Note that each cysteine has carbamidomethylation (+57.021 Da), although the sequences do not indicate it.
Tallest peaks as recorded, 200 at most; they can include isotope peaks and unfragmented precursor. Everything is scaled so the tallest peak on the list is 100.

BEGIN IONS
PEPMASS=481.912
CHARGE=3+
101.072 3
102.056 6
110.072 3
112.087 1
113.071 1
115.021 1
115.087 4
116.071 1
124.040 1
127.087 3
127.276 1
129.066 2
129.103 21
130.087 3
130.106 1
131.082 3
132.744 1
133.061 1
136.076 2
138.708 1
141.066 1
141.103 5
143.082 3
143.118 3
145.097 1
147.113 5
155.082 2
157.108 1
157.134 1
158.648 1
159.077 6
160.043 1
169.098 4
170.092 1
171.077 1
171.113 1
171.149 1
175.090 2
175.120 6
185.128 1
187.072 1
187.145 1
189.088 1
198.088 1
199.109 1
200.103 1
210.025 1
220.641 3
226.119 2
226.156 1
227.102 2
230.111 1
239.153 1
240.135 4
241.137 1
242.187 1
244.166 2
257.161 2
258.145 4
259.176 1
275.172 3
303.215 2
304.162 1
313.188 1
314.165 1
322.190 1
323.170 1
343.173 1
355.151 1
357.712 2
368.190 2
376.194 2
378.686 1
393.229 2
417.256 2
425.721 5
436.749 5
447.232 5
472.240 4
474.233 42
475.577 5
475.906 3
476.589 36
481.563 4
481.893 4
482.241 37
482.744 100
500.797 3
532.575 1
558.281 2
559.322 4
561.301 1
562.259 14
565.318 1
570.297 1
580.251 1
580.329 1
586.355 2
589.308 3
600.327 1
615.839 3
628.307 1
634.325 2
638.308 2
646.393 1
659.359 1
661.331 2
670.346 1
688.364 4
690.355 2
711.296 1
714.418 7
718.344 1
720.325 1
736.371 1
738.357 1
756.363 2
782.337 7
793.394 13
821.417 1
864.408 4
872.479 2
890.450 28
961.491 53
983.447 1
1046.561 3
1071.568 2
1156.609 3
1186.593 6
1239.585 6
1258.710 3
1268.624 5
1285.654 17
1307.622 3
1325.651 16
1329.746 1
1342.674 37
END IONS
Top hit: TGERPSQENGIQK - 99%
Monoisotopic mass: 1442.7114 Da
Bonds covered: 8 of 12
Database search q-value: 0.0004
Source protein: Oxysterol-binding protein-related protein 2 (OSBPL2, Q9H1P3)
Taxon: Homo sapiens
Precursor neutral mass: 1442.714 Da
Order not fixed by the main ion series: R4-S6, N9-I11
Matched peaks: {"147.113": "y1 +K", "275.172": "y2 +Q", "559.322": "y5 +NGI", "688.364": "y6 +E", "1156.609": "y10", "1285.654": "y11 +E", "1342.674": "y12 +G", "159.077": "b2 +TG", "628.307": "b6", "756.363": "b7 +Q", "378.686": "b7 2+", "129.103": "y1-H2O", "130.087": "y1-NH3", "257.161": "y2-H2O", "258.145": "y2-NH3", "570.297": "y10-NH3 2+", "1268.624": "y11-NH3", "634.325": "y11-H2O 2+", "1325.651": "y12-NH3", "141.066": "b2-H2O", "738.357": "b7-H2O", "131.082": "a2", "475.906": "prec-H2O 3+", "343.173": "GER internal", "101.072": "imm Q", "102.056": "imm E", "112.087": "imm R-NH3", "130.106": "y1-H2O 13C"}

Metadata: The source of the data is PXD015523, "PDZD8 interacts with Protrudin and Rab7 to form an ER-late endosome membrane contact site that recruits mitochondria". Origin (species): Homo sapiens. DSP-crosslinked HCT116 lysates; antibody pull-down on protein G magnetic beads, on-column trypsin digestion, C18 StageTips; 50 cm PepMap column, 140 min gradient, Q Exactive Plus, data-dependent top-10 HCD; MaxQuant/Andromeda peak lists. Experimental condition: strain: HCT116; material: cells; treatment: DSP crosslinking; extract: immunoprecipitation, on-bead tryptic digest. The protein sample was treated with trypsin for digestion. The spectra were recorded on Q Exactive Plus. Note that fragments of known charge are reported as if singly charged.